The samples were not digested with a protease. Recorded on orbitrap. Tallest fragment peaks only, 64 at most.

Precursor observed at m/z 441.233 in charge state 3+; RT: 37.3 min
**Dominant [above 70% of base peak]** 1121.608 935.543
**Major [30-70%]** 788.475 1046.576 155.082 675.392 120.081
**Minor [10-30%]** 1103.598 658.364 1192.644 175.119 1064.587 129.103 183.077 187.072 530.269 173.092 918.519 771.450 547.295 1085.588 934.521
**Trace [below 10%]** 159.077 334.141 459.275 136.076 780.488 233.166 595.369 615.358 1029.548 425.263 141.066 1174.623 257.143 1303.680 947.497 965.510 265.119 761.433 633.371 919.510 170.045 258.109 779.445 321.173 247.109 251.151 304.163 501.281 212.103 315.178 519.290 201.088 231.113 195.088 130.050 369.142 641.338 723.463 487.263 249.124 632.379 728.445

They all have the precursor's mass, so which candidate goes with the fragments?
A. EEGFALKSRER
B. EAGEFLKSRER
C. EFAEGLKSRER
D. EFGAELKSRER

It is B, EAGEFLKSRER. Matching the b and y ions to the spectrum gives 6 for A, 11 for B, 6 for C and 7 for D.

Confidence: 0.99
Fragment annotation: y9 at 1121.608, y7 at 935.543, y6 at 788.475, y8-18 at 1046.576, y5 at 675.392, F immonium at 120.081, y9-18 at 1103.598, y5-17 at 658.364, y10 at 1192.644, y1 at 175.119, y8 at 1064.587, b2-18 at 183.077, internal GE at 187.072, y4-17 at 530.269, a2 at 173.092, y7-17 at 918.519, y6-17 at 771.450, y4 at 547.295, internal GE-28 at 159.077, internal GEF at 334.141, y7-18^2 at 459.275, b3 at 258.109, y2 at 304.163, internal KSRE at 501.281, b2 at 201.088, b4-18 at 369.142
Another precursor seems to contribute: EYLHGKGIIHR, 3+, precursor 441.58. Ions: y3 at 425.263, y5 at 595.369, y6 at 723.463, y7 at 780.488